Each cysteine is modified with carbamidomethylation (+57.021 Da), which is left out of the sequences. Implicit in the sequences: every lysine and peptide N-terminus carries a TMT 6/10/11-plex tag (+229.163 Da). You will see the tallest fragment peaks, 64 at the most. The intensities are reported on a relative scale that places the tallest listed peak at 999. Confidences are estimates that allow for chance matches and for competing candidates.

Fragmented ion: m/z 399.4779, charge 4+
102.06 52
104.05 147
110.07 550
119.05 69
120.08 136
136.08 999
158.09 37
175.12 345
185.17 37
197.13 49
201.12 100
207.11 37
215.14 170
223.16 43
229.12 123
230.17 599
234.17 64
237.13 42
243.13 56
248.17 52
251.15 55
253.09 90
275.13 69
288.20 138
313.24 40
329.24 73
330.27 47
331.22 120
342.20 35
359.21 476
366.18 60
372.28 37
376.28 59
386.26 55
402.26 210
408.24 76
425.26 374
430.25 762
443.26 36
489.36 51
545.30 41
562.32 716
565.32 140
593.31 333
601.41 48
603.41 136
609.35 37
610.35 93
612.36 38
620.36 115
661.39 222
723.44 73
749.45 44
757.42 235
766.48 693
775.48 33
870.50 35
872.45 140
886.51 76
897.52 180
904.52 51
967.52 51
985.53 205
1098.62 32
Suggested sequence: EAYVELVHHIR (prob. 99%)
PTMs: only the fixed ones; Formula: C70[13C]4H116N19[15N]O19; Error: -0.3 ppm; Explained intensity: 67%; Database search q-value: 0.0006; Organism: Homo sapiens; Neutral mass: 1593.882 Da; Residues the ladder does not order: V4-L6
Assignments: 102.06 = Imm-E; 110.07 = Imm-H; 136.08 = Imm-Y; 158.09 = y1-17; 175.12 = y1; 201.12 = int. VE-28; 215.14 = int. EL-28; 223.16 = int. HI-28; 229.12 = int. VE; 230.17 = intact tag; 237.13 = int. VH; 243.13 = int. EL; 251.15 = int. HI; 275.13 = int. HH; 288.20 = y2; 331.22 = a1; 342.20 = int. VEL; 359.21 = b1; 402.26 = a2; 408.24 = y3-17; 425.26 = y3; 430.25 = b2; 443.26 = y7-18(2+); 545.30 = y4-17; 562.32 = y4; 565.32 = a3; 593.31 = b3; 661.39 = y5

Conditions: Biological source: Homo sapiens. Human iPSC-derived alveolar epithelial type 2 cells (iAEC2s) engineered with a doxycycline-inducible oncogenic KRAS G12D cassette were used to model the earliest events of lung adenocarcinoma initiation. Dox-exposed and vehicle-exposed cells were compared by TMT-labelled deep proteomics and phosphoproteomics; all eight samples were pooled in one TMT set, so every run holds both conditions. Recorded for this sample: strain: iPSC line with NKX2-1 GFP and SFTPC tdTomato reporters; material: iPSC-derived alveolar epithelial type 2 cells; genotype: doxycycline-inducible KRAS G12D in AAVS1; extract: whole proteome; tmt mix: doxycycline vs vehicle. The protease here was trypsin. MS used: Q Exactive HF-X. Fragments with a clear isotope pattern were recalculated as singly charged ions.